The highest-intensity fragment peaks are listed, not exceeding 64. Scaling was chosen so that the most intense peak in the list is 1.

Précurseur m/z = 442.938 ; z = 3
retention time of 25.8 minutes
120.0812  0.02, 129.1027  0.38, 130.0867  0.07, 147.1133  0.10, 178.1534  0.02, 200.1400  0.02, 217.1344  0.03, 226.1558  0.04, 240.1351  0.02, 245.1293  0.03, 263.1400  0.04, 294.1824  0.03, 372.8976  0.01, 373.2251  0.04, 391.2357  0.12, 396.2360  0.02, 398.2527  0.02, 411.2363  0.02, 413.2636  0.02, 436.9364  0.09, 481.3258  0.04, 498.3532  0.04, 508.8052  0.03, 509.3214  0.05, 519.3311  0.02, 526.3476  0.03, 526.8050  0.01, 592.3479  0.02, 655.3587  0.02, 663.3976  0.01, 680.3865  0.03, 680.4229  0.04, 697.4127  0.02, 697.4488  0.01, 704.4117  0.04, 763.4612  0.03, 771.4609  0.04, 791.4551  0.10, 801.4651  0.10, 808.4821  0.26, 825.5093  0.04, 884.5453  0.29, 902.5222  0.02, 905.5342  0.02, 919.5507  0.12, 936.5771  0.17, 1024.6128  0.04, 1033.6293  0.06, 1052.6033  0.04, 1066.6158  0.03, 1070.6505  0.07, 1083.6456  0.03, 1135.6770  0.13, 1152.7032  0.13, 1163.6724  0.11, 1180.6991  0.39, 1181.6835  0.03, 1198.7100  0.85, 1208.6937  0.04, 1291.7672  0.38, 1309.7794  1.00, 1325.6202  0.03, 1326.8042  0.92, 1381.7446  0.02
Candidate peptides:
1) KQRLPGQKPFK (confidence 99%)
Theoretical neutral mass: 1325.7932 Da | Share of listed intensity explained: 66% | Bonds covered: 10 of 10 | Protein match: Pyridoxal-dependent decarboxylase domain-containing protein 1 (PDXDC1, Q6P996) | Position in protein: 698-708 | Taxon: Homo sapiens
Peak annotations: 120.0812 is immonium F, 129.1027 is y1-H2O, 130.0867 is y1-NH3, 147.1133 is y1, 217.1344 is int PF-CO, 226.1558 is int KP, 240.1351 is b2-NH3, 245.1293 is int PF, 294.1824 is y2, 373.2251 is y3-H2O, 391.2357 is y3, 396.2360 is b3-NH3, 398.2527 is int QRL, 411.2363 is int PGQK, 413.2636 is b3, 436.9364 is p-H2O+++, 498.3532 is a4, 508.8052 is b9-NH3++, 509.3214 is b4-NH3, 519.3311 is y4, 526.3476 is b4, 655.3587 is int PGQKPF, 663.3976 is b6-NH3, 680.4229 is b6, 704.4117 is y6, 791.4551 is b7-NH3, 801.4651 is y7, 808.4821 is b7, 919.5507 is b8-NH3, 936.5771 is b8, 1033.6293 is b9, 1070.6505 is y9, 1152.7032 is a10, 1163.6724 is b10-NH3, 1180.6991 is b10, 1181.6835 is y10-NH3, 1198.7100 is y10, 1326.8042 is p

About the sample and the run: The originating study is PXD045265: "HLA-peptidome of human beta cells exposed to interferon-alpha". Species sampled: Homo sapiens. Sample conditions: strain: ECN90 beta-cell line; material: pancreatic beta cells; treatment: interferon-alpha; fraction: even HPLC fractions pool. No protease was used to prepare these peptides. Source instrument: Q Exactive HF.